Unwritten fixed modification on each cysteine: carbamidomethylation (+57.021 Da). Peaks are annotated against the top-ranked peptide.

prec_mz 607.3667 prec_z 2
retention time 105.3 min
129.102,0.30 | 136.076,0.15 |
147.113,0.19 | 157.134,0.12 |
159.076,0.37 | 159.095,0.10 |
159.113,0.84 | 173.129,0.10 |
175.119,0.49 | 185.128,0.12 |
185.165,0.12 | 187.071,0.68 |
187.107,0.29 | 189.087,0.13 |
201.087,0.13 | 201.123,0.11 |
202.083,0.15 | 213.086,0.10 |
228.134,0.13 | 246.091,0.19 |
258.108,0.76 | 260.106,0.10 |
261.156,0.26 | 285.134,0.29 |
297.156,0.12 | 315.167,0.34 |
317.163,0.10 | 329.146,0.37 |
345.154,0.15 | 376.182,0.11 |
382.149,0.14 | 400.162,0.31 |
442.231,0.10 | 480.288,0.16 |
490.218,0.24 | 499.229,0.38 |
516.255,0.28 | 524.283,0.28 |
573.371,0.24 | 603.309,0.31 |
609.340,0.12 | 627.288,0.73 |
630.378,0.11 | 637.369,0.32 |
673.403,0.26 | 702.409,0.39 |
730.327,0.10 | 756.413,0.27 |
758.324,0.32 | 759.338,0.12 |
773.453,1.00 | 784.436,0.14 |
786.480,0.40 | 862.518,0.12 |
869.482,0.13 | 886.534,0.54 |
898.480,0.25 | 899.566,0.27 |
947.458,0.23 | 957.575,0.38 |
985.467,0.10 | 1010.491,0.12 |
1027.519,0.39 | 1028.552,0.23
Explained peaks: y1 (175.119), y7 (673.403), y8 (786.480), y9 (899.566), b2 (202.083), b3 (315.167), b3-18 (297.156)
Interpretation: NSLIISVAAGIR
Probability correct: 90%
Modifications: none
Calculated monoisotopic mass: 1212.7190 Da
Bonds covered: 5 of 11
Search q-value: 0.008
Organism: Cupriavidus metallidurans
Observed mass: 1212.719 Da
Order taken from the database: N1-S2, S6-I11
Further peaks fit a co-eluting peptide: HFDVQMIGGMVLNDNK [z=3] - y1 (147.113), y2 (261.156), b2 (285.134), y3 (376.182), b3 (400.162), b4 (499.229), y5 (603.309), b5 (627.288), y9 (947.458)

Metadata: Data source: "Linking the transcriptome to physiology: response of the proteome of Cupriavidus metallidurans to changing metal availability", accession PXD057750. Species sampled: Cupriavidus metallidurans CH34. Conditions of this sample: medium: Tris-buffered mineral salt medium with sodium gluconate. Digest: trypsin. Instrument used: Orbitrap Exploris 480. Fragmentation used: HCD.